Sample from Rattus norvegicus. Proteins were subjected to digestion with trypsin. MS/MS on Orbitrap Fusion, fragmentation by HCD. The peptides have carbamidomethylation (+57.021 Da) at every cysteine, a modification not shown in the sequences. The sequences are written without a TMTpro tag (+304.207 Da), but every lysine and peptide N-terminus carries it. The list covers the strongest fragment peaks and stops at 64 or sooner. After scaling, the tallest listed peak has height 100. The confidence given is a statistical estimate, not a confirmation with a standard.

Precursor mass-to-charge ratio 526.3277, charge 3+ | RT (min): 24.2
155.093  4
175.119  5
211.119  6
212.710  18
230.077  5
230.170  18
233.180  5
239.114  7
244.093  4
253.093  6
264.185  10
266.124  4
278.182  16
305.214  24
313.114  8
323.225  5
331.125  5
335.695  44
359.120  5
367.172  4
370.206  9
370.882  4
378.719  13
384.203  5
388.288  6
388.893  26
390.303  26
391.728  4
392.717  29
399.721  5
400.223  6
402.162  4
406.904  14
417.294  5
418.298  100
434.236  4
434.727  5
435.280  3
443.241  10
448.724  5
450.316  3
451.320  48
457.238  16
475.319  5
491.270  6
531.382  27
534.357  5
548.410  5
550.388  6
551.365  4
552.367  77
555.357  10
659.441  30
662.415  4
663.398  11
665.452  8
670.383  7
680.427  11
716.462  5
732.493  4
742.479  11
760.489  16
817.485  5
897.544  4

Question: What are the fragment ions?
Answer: 418.298 = b(1), 552.367 = y(2), 451.320 = y(1), 659.441 = b(3), 531.382 = b(2), 390.303 = a(1), 305.214 = cleaved tag, 760.489 = b(4), 663.398 = y(3)-NH3, 742.479 = b(4)-H2O, 680.427 = y(3), 239.114 = int TH, 211.119 = int TH-CO, 817.485 = y(4), 534.357 = y(2)-H2O, 266.124 = int HQ, 367.172 = int QTH, 662.415 = y(3)-H2O, 732.493 = a(4), 897.544 = b(5)

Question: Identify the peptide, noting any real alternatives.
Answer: LLQTHQTK (confident, 99%)

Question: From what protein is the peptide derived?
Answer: ATP-sensitive inward rectifier potassium channel 10 (Kcnj10, P49655), residues 217 to 224.

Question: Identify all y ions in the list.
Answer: y1, y2, y3 and y4.